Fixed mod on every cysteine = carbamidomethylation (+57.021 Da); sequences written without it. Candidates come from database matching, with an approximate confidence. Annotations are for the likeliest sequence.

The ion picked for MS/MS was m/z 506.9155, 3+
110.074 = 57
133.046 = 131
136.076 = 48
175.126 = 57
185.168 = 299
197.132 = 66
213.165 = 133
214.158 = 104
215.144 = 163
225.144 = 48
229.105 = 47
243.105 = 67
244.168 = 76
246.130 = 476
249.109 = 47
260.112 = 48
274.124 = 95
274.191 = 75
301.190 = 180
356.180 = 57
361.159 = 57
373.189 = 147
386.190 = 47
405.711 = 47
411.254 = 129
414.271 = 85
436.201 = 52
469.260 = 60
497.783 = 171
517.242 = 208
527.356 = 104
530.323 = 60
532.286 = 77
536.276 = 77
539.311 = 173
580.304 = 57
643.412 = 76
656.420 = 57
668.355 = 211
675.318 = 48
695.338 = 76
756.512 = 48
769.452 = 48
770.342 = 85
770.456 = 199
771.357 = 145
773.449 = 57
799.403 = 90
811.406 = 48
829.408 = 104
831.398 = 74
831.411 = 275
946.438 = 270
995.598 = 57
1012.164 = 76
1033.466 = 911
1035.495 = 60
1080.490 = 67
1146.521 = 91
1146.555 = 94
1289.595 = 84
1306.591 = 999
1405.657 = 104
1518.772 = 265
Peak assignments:
175.13,y1
274.19,y2
411.25,y3
539.31,y4
668.36,y5
831.41,y6
946.44,y7
1033.47,y8
517.24,y8^2
1146.56,y9
1306.59,y10
436.20,y10^3
1405.66,y11
213.17,b2
373.19,b3
1289.60,y10-NH3
185.17,a2
246.13,internal-CI-CO
260.11,internal-VC
274.12,internal-CI
361.16,internal-CIS
110.07,immonium H
133.05,immonium C(cam)
136.08,immonium Y
Match: LVCISDYEQHVR
ID confidence: confident
Other candidates: none
Theoretical neutral mass: 1517.7297 Da; Error: -3.3 ppm; Neutral mass: 1517.725 Da; Stretches of unproven order: none

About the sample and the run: Proteolysis was carried out with trypsin.